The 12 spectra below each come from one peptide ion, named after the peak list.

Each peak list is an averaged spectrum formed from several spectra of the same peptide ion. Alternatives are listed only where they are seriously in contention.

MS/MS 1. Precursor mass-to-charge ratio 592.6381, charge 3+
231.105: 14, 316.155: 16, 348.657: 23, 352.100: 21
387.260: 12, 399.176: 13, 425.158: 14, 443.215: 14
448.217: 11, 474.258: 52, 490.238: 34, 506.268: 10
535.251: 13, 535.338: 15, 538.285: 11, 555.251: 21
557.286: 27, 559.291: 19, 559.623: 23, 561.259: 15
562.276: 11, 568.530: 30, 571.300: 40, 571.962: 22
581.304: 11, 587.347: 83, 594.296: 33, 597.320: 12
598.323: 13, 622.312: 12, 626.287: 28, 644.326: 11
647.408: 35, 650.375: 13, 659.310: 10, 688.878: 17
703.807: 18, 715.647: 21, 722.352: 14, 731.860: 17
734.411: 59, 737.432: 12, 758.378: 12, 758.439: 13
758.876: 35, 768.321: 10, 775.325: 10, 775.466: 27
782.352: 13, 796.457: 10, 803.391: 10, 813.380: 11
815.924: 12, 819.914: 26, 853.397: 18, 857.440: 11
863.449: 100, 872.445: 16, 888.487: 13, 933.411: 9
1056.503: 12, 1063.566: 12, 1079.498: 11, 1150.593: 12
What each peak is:
ion	m/z
b8-H2O(2+)	448.217
y4	474.258
prec-CH4SO(3+)	571.300
y5	587.347
b5	626.287
y11(2+)	644.326
y6	734.411
y13(2+)	758.378
y7	863.449
y9	1063.566
y10	1150.593
Best hit: M[+15.9949]IDIHSTVEFLDALR (99%)
Formula: C78H126N20O25S | Order taken from the database: M1-I2, D3-I4, T7-V8, D12-R15

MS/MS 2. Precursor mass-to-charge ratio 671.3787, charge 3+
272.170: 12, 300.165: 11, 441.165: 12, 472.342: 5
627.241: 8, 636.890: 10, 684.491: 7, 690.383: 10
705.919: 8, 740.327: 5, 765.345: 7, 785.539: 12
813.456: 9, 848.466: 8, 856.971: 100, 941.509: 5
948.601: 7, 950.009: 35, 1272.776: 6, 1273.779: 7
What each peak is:
ion	m/z
a2	272.170
b2	300.165
internal SSEH	441.165
y4	472.342
y11(2+)	636.890
y6	684.491
b6	740.327
y7	785.539
y14(2+)	813.456
y15(2+)	856.971
y8	948.601
y16(2+)	950.009
y11	1272.776
y11 13C	1273.779
Best hit: LWSSEHPNLYTLVVLLK (99%)
Formula: C96H150N22O25 | Order taken from the database: S4-H6, P7-L9, L12-V13, V14-K17

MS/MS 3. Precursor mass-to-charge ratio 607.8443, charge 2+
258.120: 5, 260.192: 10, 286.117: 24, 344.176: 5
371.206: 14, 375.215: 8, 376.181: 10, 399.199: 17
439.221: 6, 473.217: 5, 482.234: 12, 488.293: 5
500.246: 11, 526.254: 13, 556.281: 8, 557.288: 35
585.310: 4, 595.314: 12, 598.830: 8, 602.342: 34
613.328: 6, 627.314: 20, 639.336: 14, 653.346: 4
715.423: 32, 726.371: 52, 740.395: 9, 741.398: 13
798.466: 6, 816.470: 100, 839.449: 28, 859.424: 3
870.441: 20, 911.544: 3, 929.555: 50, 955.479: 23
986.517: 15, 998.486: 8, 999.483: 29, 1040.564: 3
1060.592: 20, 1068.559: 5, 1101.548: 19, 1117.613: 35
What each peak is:
ion	m/z
a3	258.120
y2	260.192
b3	286.117
a4	371.206
y3	375.215
b4	399.199
b5-H2O	482.234
b5	500.246
y5-NH3	585.310
b6-H2O	595.314
prec-H2O(2+)	598.830
y5	602.342
b6	613.328
y6	715.423
y7-H2O	798.466
y7	816.470
y8-H2O	911.544
y8	929.555
b9	955.479
a10	1040.564
y9	1060.592
b10	1068.559
y10	1117.613
Best hit: PGMITINLDLK (99%)
Formula: C54H95N13O16S | Order taken from the database: N7-L8

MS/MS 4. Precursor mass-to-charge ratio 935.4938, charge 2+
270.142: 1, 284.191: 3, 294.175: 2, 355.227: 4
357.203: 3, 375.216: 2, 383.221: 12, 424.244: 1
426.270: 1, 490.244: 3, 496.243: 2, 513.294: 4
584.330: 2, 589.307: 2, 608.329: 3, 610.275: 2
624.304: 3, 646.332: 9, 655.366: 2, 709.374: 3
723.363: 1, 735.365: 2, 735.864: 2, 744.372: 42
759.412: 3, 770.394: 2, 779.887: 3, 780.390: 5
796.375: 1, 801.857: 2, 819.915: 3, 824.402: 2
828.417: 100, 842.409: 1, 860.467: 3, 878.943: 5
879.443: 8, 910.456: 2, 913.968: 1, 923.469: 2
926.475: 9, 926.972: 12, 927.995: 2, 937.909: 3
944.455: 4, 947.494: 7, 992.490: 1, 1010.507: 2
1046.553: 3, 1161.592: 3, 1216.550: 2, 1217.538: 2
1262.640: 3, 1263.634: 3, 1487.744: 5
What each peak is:
ion	m/z
internal TPA	270.142
a3	284.191
b3-H2O	294.175
a4	355.227
y3-H2O	357.203
y3	375.216
b4	383.221
y4	490.244
y5	589.307
b6	608.329
internal PAPQTD	610.275
y6	646.332
b7	709.374
y14-H2O(2+)	735.365
y14-NH3(2+)	735.864
y14(2+)	744.372
y7	759.412
y15(2+)	779.887
y16-NH3(2+)	819.915
b8	824.402
y16(2+)	828.417
y8	860.467
y17(2+)	878.943
y17(2+) 13C	879.443
b9	923.469
prec-H2O(2+)	926.475
prec-NH3(2+)	926.972
y9	947.494
b10-H2O	992.490
b10	1010.507
y10	1046.553
y11	1161.592
y12	1262.640
b13-H2O	1263.634
y14	1487.744
Best hit: LTPAPQTDVSTIGVDEVK (99%)
Formula: C81H136N20O30 | Order taken from the database: P5-Q6, E16-K18

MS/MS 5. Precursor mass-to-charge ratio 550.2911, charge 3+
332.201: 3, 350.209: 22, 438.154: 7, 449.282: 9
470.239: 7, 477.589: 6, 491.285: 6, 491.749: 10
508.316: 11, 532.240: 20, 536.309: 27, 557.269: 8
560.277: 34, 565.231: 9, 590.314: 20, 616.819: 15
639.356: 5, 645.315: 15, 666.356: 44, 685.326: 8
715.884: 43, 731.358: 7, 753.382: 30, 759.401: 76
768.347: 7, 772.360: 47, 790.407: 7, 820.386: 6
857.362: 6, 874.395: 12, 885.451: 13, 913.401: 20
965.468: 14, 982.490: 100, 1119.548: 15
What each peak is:
ion	m/z
internal VLH	350.209
internal VVLH	449.282
y4	470.239
y13(3+)	477.589
y9(2+)	491.749
y5	557.269
y10(2+)	560.277
y11(2+)	616.819
y12(2+)	666.356
y6	685.326
y13(2+)	715.884
y14(2+)	759.401
y7	772.360
y8	885.451
y9-NH3	965.468
y9	982.490
y10	1119.548
Best hit: MSVVLHPISQSSHAR (99%)
Formula: C70H117N23O21S | Order taken from the database: S12-R15

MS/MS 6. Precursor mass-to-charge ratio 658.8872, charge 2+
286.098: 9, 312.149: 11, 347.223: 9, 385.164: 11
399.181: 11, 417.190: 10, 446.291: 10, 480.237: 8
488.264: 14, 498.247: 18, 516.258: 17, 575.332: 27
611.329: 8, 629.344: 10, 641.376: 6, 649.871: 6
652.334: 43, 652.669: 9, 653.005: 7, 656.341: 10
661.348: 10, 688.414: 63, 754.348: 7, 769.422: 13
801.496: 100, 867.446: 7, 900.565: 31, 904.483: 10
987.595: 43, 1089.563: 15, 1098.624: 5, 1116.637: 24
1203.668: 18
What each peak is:
ion	m/z
b3-H2O	312.149
y3	347.223
b4-H2O	399.181
b4	417.190
y4	446.291
a5	488.264
b5-H2O	498.247
b5	516.258
y5	575.332
b6-H2O	611.329
b6	629.344
prec-H2O(2+)	649.871
y6	688.414
y7	801.496
y8	900.565
y9	987.595
y10-H2O	1098.624
y10	1116.637
y11	1203.668
Best hit: LSESVILEVVTK (99%)
Formula: C59H105N13O20 | Order taken from the database: V10-K12

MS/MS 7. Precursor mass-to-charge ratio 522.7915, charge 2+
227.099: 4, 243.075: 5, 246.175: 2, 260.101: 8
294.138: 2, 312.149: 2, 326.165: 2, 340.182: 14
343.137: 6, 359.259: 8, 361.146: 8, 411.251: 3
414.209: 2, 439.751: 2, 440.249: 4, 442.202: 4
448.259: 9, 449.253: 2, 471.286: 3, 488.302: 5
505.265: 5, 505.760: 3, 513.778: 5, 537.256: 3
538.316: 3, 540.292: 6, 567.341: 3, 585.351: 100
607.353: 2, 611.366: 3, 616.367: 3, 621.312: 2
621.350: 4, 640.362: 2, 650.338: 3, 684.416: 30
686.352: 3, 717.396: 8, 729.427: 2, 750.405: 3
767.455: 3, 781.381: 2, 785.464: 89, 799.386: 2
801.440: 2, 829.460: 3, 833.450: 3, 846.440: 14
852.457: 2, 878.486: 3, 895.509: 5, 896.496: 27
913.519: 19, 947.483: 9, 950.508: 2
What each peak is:
ion	m/z
internal PE	227.099
b2-NH3	243.075
y2	246.175
b2	260.101
internal VPE	326.165
internal PEL	340.182
b3-H2O	343.137
y3	359.259
b3	361.146
b4-H2O	442.202
y8-H2O(2+)	448.259
y4	488.302
prec-H2O(2+)	513.778
y5-H2O	567.341
y5	585.351
y6	684.416
y7-H2O	767.455
b7-H2O	781.381
y7	785.464
b7	799.386
y8-H2O	895.509
y8-NH3	896.496
y8	913.519
Best hit: MQTVPELVK (99%)
Formula: C46H81N11O14S | Order taken from the database: V8-K9

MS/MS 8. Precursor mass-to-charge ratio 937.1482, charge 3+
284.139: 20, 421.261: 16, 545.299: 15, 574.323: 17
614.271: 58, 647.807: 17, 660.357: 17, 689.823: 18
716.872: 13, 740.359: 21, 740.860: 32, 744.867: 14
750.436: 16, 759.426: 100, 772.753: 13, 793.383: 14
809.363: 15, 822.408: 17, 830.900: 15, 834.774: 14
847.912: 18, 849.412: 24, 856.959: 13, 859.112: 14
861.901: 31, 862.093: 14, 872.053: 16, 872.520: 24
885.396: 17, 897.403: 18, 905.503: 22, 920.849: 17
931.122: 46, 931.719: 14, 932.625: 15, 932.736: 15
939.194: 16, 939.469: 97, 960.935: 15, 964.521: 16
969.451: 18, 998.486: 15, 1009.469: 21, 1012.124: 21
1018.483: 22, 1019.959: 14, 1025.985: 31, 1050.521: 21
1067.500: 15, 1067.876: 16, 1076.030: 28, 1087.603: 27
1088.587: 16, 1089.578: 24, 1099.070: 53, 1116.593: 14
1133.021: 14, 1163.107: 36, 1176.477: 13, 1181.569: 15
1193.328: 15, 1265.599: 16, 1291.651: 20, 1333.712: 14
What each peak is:
ion	m/z
b5	614.271
y6	660.357
b12(2+)	689.823
b13(2+)	740.359
b13(2+) 13C	740.860
y7	759.426
b15(2+)	861.901
y8	872.520
prec-H2O(3+)	931.122
b17-NH3(2+)	960.935
b17(2+)	969.451
b18(2+)	1025.985
y10	1087.603
y20-H2O(2+)	1089.578
b11	1265.599
y23(2+)	1291.651
Best hit: NLEEQAAQLHMLTGWSQIVEVAVSR (90%)
Formula: C122H197N35O39S | Order taken from the database: N1-L2, E3-Q5, A6-M11, G14-W15, S16-Q17, E20-R25

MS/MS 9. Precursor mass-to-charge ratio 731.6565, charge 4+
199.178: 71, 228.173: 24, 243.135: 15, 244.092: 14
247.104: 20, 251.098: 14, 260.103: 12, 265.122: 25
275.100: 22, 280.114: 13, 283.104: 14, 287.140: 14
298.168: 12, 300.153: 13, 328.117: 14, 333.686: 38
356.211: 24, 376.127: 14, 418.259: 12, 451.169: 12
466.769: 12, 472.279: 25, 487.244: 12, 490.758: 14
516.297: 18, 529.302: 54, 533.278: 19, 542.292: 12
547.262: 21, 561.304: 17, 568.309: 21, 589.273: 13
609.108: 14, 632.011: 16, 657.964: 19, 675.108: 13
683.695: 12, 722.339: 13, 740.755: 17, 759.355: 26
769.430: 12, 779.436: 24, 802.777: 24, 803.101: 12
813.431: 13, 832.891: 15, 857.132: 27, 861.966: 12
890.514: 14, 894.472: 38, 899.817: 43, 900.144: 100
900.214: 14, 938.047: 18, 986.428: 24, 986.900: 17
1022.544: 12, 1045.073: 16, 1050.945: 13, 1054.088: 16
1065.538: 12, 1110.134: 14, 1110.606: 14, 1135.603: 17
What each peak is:
ion	m/z
a2	199.178
internal PSL	298.168
internal DAL	300.153
y6(2+)	333.686
b3	356.211
y4	472.279
y5	529.302
y10(2+)	568.309
y16(3+)	632.011
y23(4+)	675.108
y7	779.436
y8	894.472
y23(3+)	899.817
y23(3+) 13C	900.144
y9	1022.544
y18-NH3(2+)	1045.073
y19(2+)	1110.134
y10	1135.603
Best hit: LIEYDALLVDRFLNILQDLHGPSLR (90%)
Formula: C134H215N35O38 | Order taken from the database: Y4-A6, L7-V9, D10-I15, P22-R25

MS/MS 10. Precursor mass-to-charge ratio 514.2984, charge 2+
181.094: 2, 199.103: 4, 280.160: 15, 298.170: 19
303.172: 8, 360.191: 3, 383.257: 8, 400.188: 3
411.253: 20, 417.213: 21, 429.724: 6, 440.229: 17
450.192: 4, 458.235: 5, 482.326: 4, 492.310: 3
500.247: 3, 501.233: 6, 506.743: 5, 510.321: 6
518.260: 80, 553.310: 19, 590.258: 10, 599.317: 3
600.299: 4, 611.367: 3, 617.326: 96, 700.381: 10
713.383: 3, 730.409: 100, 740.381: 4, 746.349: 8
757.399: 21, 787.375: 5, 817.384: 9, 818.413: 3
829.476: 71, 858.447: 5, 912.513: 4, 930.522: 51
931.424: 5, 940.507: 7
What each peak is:
ion	m/z
b2-H2O	181.094
b2	199.103
b3-H2O	280.160
b3	298.170
y4	360.191
a4	383.257
y5-NH3	400.188
b4	411.253
y5	417.213
a5	482.326
b5-H2O	492.310
y6-H2O	500.247
y6-NH3	501.233
b5	510.321
y6	518.260
y7-H2O	599.317
y7-NH3	600.299
b6	611.367
y7	617.326
y8-NH3	713.383
y8	730.409
y9	829.476
y10-H2O	912.513
y10	930.522
Best hit: PTVLVTGAGGR (99%)
Formula: C44H78N14O14 | Order taken from the database: A8-R11

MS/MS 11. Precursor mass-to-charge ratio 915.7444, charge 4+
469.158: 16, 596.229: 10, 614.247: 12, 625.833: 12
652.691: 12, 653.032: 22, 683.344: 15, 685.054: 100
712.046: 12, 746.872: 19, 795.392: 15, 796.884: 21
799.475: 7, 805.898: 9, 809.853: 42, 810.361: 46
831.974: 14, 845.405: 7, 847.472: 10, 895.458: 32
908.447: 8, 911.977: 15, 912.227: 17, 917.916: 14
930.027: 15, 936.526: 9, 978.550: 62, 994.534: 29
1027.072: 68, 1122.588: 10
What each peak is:
ion	m/z
b10(2+)	625.833
y18(3+)	652.691
y18(3+) 13C	653.032
y19(3+)	685.054
b12(2+)	746.872
b13-H2O(2+)	795.392
y8	799.475
y15(2+)	831.974
b7	895.458
y17(2+)	930.027
y9	936.526
y18(2+)	978.550
b8	994.534
y19(2+)	1027.072
b9	1122.588
Best hit: LLQFHQQVQQNQDPPPVPLFQLQHLQAAAAVR (90%)
Formula: C166H259N49O45 | Order taken from the database: L1-Q7, N11-Q12, P16-V17, P18-Q23, L25-R32

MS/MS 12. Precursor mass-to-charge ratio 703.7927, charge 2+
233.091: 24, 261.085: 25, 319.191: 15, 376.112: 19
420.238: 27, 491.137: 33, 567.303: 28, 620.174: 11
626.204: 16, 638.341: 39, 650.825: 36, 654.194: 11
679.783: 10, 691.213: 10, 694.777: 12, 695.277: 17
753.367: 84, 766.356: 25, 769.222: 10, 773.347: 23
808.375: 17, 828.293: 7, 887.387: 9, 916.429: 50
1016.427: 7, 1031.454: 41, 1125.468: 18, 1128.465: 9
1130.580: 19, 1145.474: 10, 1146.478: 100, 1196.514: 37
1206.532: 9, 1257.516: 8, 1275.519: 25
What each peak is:
ion	m/z
a2	233.091
b2	261.085
y3	319.191
b3	376.112
y4	420.238
b4	491.137
y5	567.303
a5	626.204
y6	638.341
b5	654.194
prec-H2O(2+)	694.777
prec-H2O(2+) 13C	695.277
y7	753.367
b6	769.222
y8	916.429
y9	1031.454
y10-H2O	1128.465
y10	1146.478
y11-H2O	1257.516
y11	1275.519
Best hit: MEDDYDAFTATK (99%)
Formula: C60H87N13O24S | Order taken from the database: A10-K12

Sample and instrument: The sample comes from Zea mays. The data were collected using CID fragmentation.